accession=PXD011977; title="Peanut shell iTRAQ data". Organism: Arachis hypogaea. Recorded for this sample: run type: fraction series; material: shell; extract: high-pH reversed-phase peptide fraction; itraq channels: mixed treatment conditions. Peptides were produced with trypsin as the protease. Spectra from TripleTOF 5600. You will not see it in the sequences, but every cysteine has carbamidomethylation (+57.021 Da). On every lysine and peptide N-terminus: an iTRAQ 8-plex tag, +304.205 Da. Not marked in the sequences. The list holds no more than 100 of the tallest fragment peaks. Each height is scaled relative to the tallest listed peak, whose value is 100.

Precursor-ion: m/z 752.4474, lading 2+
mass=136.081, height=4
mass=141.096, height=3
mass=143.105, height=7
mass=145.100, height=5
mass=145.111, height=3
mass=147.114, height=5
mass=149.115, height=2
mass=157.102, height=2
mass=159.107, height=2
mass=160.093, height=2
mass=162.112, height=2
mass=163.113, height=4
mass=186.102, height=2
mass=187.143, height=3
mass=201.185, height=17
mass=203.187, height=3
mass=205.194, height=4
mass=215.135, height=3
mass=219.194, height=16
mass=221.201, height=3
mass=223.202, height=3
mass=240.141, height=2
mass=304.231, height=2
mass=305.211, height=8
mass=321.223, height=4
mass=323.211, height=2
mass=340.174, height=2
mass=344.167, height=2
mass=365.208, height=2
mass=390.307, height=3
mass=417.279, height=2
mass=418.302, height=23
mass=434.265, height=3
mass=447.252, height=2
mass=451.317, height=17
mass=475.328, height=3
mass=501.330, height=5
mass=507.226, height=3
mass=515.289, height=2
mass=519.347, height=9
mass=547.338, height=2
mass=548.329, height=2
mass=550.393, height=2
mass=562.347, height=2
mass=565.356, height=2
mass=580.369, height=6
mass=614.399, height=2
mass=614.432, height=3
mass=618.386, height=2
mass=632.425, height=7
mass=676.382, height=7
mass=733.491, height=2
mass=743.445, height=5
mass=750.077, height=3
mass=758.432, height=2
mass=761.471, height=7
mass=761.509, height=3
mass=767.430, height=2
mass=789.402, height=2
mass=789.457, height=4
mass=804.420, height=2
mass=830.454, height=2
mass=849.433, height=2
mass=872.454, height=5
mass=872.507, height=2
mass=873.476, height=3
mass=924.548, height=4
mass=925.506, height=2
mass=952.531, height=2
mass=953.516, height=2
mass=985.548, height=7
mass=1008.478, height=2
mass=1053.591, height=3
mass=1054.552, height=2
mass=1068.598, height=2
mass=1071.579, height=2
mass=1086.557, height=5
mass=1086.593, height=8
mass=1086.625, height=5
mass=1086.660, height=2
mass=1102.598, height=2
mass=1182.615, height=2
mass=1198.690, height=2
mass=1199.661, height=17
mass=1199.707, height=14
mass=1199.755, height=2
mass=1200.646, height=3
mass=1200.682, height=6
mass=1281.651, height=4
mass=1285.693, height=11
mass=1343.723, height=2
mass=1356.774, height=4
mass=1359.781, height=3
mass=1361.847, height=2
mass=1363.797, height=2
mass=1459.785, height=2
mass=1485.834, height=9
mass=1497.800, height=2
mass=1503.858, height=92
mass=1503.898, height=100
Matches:
#1 ITIEYEK 99%
Formula: C55[13C]14H114N14[15N]2O20; Calculated monoisotopic mass: 1502.8806 Da; Share of listed intensity explained: 20%; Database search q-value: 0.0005; Precursor neutral mass: 1502.880 Da; Order taken from the database: none
Identified fragments: 305.211 [whole tag]; 390.307 [a1]; 418.302 [b1]; 451.317 [y1]; 501.330 [b2-H2O]; 519.347 [b2]; 562.347 [y2-H2O]; 580.369 [y2]; 632.425 [b3]; 743.445 [prec-H2O²⁺]; 761.471 [b4]; 872.454 [y4]; 924.548 [b5]; 985.548 [y5]; 1053.591 [b6]; 1068.598 [y6-H2O]; 1086.593 [y6]